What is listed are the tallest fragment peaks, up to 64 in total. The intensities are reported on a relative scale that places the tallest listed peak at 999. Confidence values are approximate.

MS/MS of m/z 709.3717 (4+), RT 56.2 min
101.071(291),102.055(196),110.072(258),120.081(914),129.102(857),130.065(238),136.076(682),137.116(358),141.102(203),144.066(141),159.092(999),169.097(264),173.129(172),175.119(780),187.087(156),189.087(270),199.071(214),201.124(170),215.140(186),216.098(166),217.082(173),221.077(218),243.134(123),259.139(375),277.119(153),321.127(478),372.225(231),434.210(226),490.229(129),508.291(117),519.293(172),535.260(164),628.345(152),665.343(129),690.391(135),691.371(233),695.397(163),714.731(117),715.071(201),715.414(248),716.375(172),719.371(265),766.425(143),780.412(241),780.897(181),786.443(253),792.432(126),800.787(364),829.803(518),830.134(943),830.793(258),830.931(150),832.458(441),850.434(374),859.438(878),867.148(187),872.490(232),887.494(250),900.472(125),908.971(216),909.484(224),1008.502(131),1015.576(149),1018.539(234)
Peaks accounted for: 101.071 (imm Q), 102.055 (imm E), 136.076 (imm Y), 159.092 (imm W), 175.119 (y1), 216.098 (internal-GTG), 490.229 (internal-PSAAY), 508.291 (y9(2+)), 716.375 (y13(2+)), 719.371 (b7), 780.412 (y15(2+)), 786.443 (y7), 830.931 (y16(2+)), 832.458 (b8), 850.434 (y17-18(2+)), 859.438 (y17(2+)), 887.494 (y8), 900.472 (y18-17(2+)), 908.971 (y18(2+)), 1015.576 (y9), 1018.539 (b9)
Top hit: KTPSAAYLWVGTGASEAEKTGAQELLR
Conf.: 0.90
PTMs: none | Elemental formula: C125H200N34O41 | Share of listed intensity explained: 38% | Precursor neutral mass: 2833.458 Da | Order not fixed by the main ion series: K1-Y7, G13-A14, S15-E18, G21-L26

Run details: The sample analysed here came from Homo sapiens. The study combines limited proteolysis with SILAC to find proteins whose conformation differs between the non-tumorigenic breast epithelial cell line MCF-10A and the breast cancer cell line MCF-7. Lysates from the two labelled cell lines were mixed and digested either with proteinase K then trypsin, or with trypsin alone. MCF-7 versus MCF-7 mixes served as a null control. Conditions of this sample: strain: MCF-7; material: cell lysate; method: SILAC, Q Exactive; silac pair: MCF-7 vs MCF-7 control. Peptide fragmentation: HCD.